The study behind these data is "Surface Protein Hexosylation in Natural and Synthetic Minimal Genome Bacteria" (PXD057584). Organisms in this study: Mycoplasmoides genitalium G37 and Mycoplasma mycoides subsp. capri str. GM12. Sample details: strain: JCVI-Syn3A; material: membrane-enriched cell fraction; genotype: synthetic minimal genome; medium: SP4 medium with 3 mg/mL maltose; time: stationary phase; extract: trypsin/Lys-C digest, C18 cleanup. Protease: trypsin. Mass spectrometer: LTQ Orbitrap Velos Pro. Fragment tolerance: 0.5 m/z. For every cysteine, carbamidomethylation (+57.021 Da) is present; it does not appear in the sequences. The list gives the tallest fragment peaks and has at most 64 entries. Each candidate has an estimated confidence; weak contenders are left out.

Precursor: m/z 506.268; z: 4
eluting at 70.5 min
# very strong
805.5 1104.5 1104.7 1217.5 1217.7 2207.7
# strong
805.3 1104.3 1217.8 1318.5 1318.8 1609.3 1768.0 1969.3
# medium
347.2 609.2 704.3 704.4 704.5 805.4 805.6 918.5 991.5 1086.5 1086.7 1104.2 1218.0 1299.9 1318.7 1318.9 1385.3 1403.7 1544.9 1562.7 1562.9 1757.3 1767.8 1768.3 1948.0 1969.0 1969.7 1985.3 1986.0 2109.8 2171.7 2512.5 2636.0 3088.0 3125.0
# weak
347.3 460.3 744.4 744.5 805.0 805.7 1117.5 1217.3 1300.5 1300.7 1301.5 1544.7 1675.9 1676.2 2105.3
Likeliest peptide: VHGGEISHSSIITDEILSK (85%)
Formula: C87H144N24O31
Calculated mass: 2021.0429 Da
Matched intensity: 28%
Neutral mass: 2021.043 Da
Peak identities: 347.2 -> y3 | 460.3 -> y4 | 609.2 -> b12++ | 704.5 -> y6 | 805.5 -> y7 | 918.5 -> y8 | 991.5 -> b10 | 1086.5 -> b11-H2O | 1104.5 -> b11 | 1217.7 -> b12 | 1300.5 -> b13-H2O | 1318.8 -> b13 | 1544.9 -> b15-H2O | 1562.9 -> b15 | 1675.9 -> b16